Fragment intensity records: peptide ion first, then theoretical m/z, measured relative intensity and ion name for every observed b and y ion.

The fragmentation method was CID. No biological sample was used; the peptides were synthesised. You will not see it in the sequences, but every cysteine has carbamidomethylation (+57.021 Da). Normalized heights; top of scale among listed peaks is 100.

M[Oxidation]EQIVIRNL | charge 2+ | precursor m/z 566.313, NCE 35
246.145 8 y2
258.169 2 y4++
277.085 14 b2
364.245 13 y6++
402.246 100 y3
405.144 27 b3
428.274 4 y7++
443.744 8 b7++
492.795 9 y8++
500.766 32 b8++
515.330 67 y4
518.228 45 b4
614.398 78 y5
617.296 45 b5
727.482 42 y6
730.380 53 b6
855.541 27 y7
886.482 25 b7
984.584 3 y8
1000.524 2 b8

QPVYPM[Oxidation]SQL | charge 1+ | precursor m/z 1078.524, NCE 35
591.281 100 y5
754.344 44 y6
819.371 3 b7
853.412 4 y7
947.429 7 b8
950.465 2 y8

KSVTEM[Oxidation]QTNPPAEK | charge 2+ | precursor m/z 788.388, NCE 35
444.245 6 y4
541.298 39 y5
545.293 3 b5
655.341 5 y6
692.328 2 b6
715.335 3 b13++
724.340 2 y13++
756.389 100 y7
820.387 2 b7
884.447 2 y8
921.435 3 b8
1031.483 6 y9
1035.478 33 b9
1132.530 3 b10
1160.525 3 y10
1261.573 5 y11
1300.620 3 b12
1360.641 2 y12
1429.663 3 b13
1447.673 4 y13

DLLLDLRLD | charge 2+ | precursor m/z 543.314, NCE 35
229.118 34 b2
247.129 16 y2
342.202 55 b3
403.230 18 y3
420.253 10 b7++
429.258 28 y7++
455.286 38 b4
476.795 13 b8++
485.800 4 y8++
516.314 23 y4
570.313 11 b5
631.341 82 y5
683.397 11 b6
744.425 100 y6
839.499 41 b7
857.509 42 y7
952.583 13 b8

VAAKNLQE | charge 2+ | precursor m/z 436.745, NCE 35
148.060 28 y1
171.113 40 b2
242.150 6 b3
276.119 8 y2
351.693 2 y6++
363.219 51 b7++
370.245 3 b4
387.211 5 y7++
389.203 2 y3
484.288 3 b5
503.246 4 y4
597.372 18 b6
631.341 10 y5
702.378 100 y6
725.430 76 b7
773.415 16 y7

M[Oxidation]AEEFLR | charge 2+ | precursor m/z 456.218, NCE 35
175.119 44 y1
219.080 40 b2
288.203 37 y2
347.182 5 y5++
348.122 44 b3
382.701 5 y6++
435.271 67 y3
477.165 18 b4
564.314 81 y4
624.233 9 b5
693.357 100 y5
737.317 19 b6
764.394 18 y6

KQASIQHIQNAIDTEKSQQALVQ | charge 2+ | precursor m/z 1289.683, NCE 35
528.314 3 b5
610.331 1 b11++
656.373 6 b6
773.415 2 y7
793.432 7 b7
901.510 6 y8
903.479 2 b16++
906.516 17 b8
946.995 1 b17++
1011.024 4 b18++
1030.553 4 y9
1034.574 11 b9
1075.053 16 b19++
1082.572 3 y19++
1110.572 20 b20++
1126.088 2 y20++
1131.600 27 y10
1148.617 9 b10
1161.606 7 y21++
1167.114 52 b21++
1216.648 100 b22++
1219.654 11 b11
1225.635 9 y22++
1246.627 13 y11
1332.738 23 b12
1359.711 4 y12
1430.749 9 y13
1447.765 41 b13
1544.792 5 y14
1548.813 4 b14
1672.850 4 y15
1677.855 14 b15
1785.934 4 y16
1805.950 10 b16
1892.982 1 b17
1922.993 6 y17

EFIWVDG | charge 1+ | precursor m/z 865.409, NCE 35
277.118 2 b2
390.202 7 b3
476.214 19 y4
576.282 29 b4
589.298 5 y5
675.350 100 b5
790.377 39 b6